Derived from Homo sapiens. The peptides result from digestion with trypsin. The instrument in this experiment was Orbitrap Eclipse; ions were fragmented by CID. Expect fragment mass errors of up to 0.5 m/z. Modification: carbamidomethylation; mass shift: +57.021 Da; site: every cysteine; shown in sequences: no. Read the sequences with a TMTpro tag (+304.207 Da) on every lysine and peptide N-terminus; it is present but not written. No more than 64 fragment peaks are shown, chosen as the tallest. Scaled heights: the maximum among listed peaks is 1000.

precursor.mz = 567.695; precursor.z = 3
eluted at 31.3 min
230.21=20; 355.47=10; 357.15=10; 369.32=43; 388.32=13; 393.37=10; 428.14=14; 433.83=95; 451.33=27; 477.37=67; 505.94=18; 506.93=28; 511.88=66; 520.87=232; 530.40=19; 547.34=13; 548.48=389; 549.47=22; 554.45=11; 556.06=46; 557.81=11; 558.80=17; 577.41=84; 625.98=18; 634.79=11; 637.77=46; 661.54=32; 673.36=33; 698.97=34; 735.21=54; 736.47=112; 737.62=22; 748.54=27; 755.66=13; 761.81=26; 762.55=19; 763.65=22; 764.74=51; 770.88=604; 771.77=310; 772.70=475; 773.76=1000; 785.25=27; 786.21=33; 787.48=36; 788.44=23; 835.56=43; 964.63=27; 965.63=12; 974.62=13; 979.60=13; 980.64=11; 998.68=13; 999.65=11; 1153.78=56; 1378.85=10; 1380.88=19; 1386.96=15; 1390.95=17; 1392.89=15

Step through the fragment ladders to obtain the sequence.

Since the precursor at m/z 567.695 has charge 3+, its neutral mass is 1700.063 Da.

y ladder (C-terminus first), start = water + proton (19.018):
y1 451.33: +432.31 = K(+304.21)
y2 548.48: +97.15 = P
y3 661.54: +113.06 = L/I
y4 748.54: +87.00 = S
y5 835.56: +87.02 = S
y6 964.63: +129.07 = E
Going from the last y ion to the whole peptide (MH+): 736.44 = K(+304.21) with the terminal +304.21

b ladder (N-terminus first), start = proton (1.007):
b1 737.62: +736.61 = K(+304.21) with the terminal +304.21
b? 1153.78: +416.16 = an unresolved gap
From the last b ion to the whole peptide (MH+, less water): 529.28 = a gap that could be K(+304.21) + P

The peptide assignment is KESSLPK, for which the calculated mass is 1700.065 Da. Caveat: nothing in these steps tells L from I.

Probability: 99%
Explained peaks: 548.48 y2, 520.87 b4++, 433.83 b2++, 577.41 b5++, 477.37 b3++, 511.88 b4-H2O++, 1153.78 b5, 369.32 b1++, 835.56 y5, 661.54 y3, 964.63 y6, 748.54 y4, 451.33 y1, 737.62 b1, 549.47 y2 iso1, 965.63 y6 iso1